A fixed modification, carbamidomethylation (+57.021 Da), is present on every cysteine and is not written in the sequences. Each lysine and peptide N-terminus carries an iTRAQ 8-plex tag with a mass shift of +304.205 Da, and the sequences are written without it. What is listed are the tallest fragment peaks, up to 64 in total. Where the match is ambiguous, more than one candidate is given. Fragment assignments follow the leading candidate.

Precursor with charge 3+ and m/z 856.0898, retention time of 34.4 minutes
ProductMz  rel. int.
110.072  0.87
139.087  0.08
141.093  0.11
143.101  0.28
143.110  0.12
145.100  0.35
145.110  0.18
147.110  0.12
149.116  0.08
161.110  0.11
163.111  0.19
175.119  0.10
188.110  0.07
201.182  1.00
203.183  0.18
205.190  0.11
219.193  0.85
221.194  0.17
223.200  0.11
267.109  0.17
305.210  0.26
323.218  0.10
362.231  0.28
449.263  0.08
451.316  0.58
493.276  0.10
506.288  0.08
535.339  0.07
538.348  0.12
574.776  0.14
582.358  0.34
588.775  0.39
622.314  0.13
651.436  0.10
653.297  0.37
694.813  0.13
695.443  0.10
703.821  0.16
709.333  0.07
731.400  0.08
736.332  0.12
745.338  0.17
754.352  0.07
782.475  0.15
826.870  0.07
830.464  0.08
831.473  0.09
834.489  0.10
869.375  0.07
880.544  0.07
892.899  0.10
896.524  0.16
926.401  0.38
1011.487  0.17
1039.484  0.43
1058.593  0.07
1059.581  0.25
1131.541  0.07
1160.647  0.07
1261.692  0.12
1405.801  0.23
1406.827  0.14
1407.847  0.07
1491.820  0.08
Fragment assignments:
- 451.316: y1 +K
- 582.358: y2 +M
- 695.443: y3 +I
- 782.475: y4 +S
- 896.524: y5 +N
- 1059.581: y6 +Y
- 362.231: b1 +G
- 493.276: b2 +M
- 622.314: b3 +E
- 869.375: b5 +SC
- 926.401: b6 +G
- 1039.484: b7 +I
- 588.775: b8(2+) +H
- 653.297: b9(2+) +E
- 703.821: b10(2+) +T
- 754.352: b11(2+) +T
- 892.899: b13(2+) +YN
- 694.813: b10-18(2+)
- 745.338: b11-18(2+)
- 826.870: b12-18(2+)
- 1011.487: a7
- 267.109: HE internal
- 110.072: H immonium
Match: GMESCGIHETTYNSIMK
ID confidence: 0.99
Modifications: only the fixed ones | Matched intensity: 46% | Backbone bonds with an ion: 15 of 16 | Order not shown by the fragments: S4-C5

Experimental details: Sample origin: Penaeus vannamei. Recorded for this sample: material: hepatopancreas; treatment: white spot syndrome virus infection; time: 12 h post infection. The peptides come from proteins digested with trypsin. Instrument for these spectra: Q Exactive HF.